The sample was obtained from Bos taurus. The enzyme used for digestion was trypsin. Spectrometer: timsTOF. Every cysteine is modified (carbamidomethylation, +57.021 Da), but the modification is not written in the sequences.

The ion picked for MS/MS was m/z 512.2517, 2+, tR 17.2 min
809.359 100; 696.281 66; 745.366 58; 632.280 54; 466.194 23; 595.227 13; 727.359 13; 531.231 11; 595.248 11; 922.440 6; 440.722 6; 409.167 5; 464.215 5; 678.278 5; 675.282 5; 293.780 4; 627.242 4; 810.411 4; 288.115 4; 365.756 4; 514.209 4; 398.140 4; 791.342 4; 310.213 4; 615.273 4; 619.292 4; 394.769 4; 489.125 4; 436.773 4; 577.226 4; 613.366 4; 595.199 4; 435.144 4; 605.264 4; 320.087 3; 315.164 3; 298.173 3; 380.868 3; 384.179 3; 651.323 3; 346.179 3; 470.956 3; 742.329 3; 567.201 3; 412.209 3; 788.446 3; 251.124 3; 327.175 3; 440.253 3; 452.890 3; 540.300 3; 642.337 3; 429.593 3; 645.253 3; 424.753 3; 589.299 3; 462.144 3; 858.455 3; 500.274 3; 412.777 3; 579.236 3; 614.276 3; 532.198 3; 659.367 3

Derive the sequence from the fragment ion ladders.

The precursor at m/z 512.2517, charge 2+, has a neutral mass of 1022.489 Da.

y-ion series, C-terminus onward, starting at 19.018 (water plus a proton):
y? 409.167: +390.149 = an unresolved gap
y? 466.194: +57.027 = G
y? 595.248: +129.054 = E
y? 696.281: +101.033 = T
y? 809.359: +113.078 = L/I
y? 922.440: +113.081 = L/I
From the final y ion to the full peptide (MH+): 101.06 = T

So far the sequence reads TLLTEG<390.149>, with masses in place of the unread parts. Each L may be isoleucine.

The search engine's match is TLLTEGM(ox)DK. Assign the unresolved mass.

390.149 Da is M(ox)DK, whose residues add up to 390.157.
Its calculated mass is 1022.495 Da, and the precursor gives 1022.489.

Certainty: 99%
Peak annotations: [(288.115, "internal-TEG"), (310.213, "b3-H2O"), (320.087, "internal-GM(ox)D"), (409.167, "y3"), (466.194, "y4"), (531.231, "y5-CH4SO"), (540.300, "b5-H2O"), (577.226, "y5-H2O"), (595.248, "y5"), (632.280, "y6-CH4SO"), (678.278, "y6-H2O"), (696.281, "y6"), (745.366, "y7-CH4SO"), (791.342, "y7-H2O"), (809.359, "y7"), (922.440, "y8")]